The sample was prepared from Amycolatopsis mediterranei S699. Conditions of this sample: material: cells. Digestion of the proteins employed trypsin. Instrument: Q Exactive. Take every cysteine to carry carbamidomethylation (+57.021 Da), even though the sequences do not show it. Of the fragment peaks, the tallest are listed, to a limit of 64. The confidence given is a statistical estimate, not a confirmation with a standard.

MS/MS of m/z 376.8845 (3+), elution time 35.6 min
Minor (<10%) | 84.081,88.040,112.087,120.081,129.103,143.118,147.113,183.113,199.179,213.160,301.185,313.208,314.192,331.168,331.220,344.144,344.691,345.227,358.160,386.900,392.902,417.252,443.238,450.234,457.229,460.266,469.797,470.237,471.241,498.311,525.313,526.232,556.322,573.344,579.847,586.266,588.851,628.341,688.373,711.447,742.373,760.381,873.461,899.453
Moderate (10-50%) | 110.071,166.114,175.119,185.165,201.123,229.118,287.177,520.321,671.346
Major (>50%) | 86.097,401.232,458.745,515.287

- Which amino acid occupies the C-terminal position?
  Arginine, R.

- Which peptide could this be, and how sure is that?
  VIDIDLERR
Confidence: 99%

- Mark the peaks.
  {"imm(L/I)": 86.097, "imm(D)": 88.040, "imm(R-NH3)": 112.087, "y2++": 166.114, "y1+": 175.119, "a2+": 185.165, "internal ID-CO": 201.123, "b2+": 213.160, "internal ID": 229.118, "y4++": 287.177, "y2-H2O+": 313.208, "y2-NH3+": 314.192, "y2+": 331.220, "internal DID": 344.144, "y5++": 344.691, "internal DLE": 358.160, "y6++": 401.232, "y3-NH3+": 443.238, "y7-NH3++": 450.234, "internal IDID": 457.229, "y7++": 458.745, "y3+": 460.266, "internal IDLE": 471.241, "y8++": 515.287, "y4-NH3+": 556.322, "y4+": 573.344, "y5-NH3+": 671.346, "y5+": 688.373, "y7-NH3+": 899.453}

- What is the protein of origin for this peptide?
  Small ribosomal subunit protein bS1 (rpsA, A0A9R0UBF5), residues 355 to 363.